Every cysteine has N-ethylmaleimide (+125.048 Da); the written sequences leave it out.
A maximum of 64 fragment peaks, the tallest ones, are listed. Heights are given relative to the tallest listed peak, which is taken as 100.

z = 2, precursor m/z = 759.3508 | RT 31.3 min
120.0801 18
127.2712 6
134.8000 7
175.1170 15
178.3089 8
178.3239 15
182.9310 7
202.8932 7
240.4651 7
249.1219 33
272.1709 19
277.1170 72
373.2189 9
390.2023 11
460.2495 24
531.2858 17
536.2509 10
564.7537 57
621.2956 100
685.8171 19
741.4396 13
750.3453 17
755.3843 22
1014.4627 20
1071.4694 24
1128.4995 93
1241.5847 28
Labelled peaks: {"y1 +R": 175.1170, "y2 +P": 272.1709, "y3 +T": 373.2189, "y4 +S": 460.2495, "y5 +A": 531.2858, "y7 +SH": 755.3843, "y10 +GSD": 1014.4627, "y11 +G": 1071.4694, "y12 +G": 1128.4995, "y12 2+": 564.7537, "y13 +I": 1241.5847, "y13 2+": 621.2956, "y14 2+ +E": 685.8171, "b2 +FE": 277.1170, "b3 +I": 390.2023, "a2": 249.1219, "precursor-H2O 2+": 750.3453, "F immonium": 120.0801}
Rank 1: FEIGGGSDSHASTPR
Conf.: 0.99
Next best: n/a
Theoretical neutral mass: 1516.6906 Da
Matched intensity: 88%
Bond coverage: 11 of 14
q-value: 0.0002
Measured neutral mass: 1516.687 Da

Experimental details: Species listed for the study: Yarrowia lipolytica and Rhodotorula toruloides. The sample: strain: IFO0880; material: cells; method: label-free data-dependent acquisition, Orbitrap Fusion Lumos. Enzyme: trypsin. Fragmentation: HCD.